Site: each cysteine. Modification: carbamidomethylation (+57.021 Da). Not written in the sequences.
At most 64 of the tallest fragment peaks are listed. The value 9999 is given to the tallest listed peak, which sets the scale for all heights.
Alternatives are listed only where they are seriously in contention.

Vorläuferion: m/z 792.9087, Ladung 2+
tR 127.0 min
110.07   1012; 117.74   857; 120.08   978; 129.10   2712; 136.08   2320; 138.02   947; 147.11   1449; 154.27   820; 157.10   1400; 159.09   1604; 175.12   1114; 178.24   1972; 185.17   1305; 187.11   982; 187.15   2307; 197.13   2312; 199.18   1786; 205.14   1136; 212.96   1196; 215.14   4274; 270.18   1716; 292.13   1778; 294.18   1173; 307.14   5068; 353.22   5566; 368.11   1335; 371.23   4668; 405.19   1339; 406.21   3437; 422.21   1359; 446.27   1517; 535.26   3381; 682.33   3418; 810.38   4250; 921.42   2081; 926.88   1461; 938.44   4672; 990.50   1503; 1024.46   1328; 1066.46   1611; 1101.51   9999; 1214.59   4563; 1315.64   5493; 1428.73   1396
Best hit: GVITLYQQFEVCK (firm)
PTMs: only the fixed ones
Formula: C72H113N17O21S
Calculated mass: 1583.8018 Da
Explained intensity: 74%
Cleavages seen: 11 of 12
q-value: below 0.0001
From protein: Ribosome assembly factor mrt4 (CELE_F10E7.5, Q19302)
Location: 166-178
Taxon: Caenorhabditis elegans
Precursor neutral mass: 1583.803 Da
Order taken from the database: G1-V2
Fragment annotation:
- 147.11: y1
- 307.14: y2
- 406.21: y3
- 535.26: y4
- 682.33: y5
- 810.38: y6
- 938.44: y7
- 1101.51: y8
- 1214.59: y9
- 1315.64: y10
- 1428.73: y11
- 157.10: b2
- 270.18: b3
- 371.23: b4
- 921.42: y7-NH3
- 353.22: b4-H2O
- 129.10: a2
- 187.15: int(IT-CO)
- 197.13: int(IT-H2O)
- 215.14: int(IT)
- 292.13: int(YQ)
- 120.08: F immonium
- 136.08: Y immonium

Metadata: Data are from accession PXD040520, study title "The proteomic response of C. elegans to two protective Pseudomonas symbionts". The sample material stems from Caenorhabditis elegans. Conditions of this sample: material: whole body; genotype: wild type; treatment: Pseudomonas lurida MYb11; time: 12 h post L4 (young adult); medium: peptone-free medium plates. Digestion: trypsin. MS2 spectra: HCD, acquired on Orbitrap Fusion Lumos.